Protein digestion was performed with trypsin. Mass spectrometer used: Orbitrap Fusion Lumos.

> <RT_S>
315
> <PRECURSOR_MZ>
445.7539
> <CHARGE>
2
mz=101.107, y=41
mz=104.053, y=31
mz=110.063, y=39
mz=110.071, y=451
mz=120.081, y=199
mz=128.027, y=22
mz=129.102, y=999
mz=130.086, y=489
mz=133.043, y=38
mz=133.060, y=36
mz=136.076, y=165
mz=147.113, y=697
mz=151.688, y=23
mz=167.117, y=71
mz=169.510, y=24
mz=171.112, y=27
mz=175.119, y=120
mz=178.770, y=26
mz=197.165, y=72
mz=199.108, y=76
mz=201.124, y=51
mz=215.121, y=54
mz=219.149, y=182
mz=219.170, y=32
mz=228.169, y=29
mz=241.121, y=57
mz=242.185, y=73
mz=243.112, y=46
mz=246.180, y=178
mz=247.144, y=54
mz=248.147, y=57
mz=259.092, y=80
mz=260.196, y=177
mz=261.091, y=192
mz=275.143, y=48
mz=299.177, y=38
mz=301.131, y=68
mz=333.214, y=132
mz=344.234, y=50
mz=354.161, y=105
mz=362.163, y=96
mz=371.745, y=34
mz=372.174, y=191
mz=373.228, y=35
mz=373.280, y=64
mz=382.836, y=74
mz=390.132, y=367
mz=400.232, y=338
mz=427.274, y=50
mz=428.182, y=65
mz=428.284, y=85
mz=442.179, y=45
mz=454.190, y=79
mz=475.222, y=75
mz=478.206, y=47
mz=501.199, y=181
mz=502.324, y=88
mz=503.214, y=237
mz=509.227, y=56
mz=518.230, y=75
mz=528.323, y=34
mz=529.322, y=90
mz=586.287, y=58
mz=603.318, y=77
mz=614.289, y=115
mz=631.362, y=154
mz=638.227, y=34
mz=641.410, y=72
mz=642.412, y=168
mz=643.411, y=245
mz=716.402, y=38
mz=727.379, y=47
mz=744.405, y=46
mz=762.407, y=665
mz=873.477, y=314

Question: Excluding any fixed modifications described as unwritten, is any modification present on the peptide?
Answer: Negative.

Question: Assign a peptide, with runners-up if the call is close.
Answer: KMEELIK (confidence 0.99)

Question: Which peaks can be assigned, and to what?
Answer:
- 147.113: y1 +K
- 260.196: y2 +I
- 373.280: y3 +L
- 502.324: y4 +E
- 631.362: y5 +E
- 762.407: y6 +M
- 518.230: b4
- 129.102: y1-H2O
- 130.086: y1-NH3
- 242.185: y2-H2O
- 501.199: b4-NH3
- 614.289: b5-NH3
- 101.107: a1
- 372.174: internal-EEL
- 390.132: internal-MEE
- 503.214: internal-MEEL
- 104.053: M immonium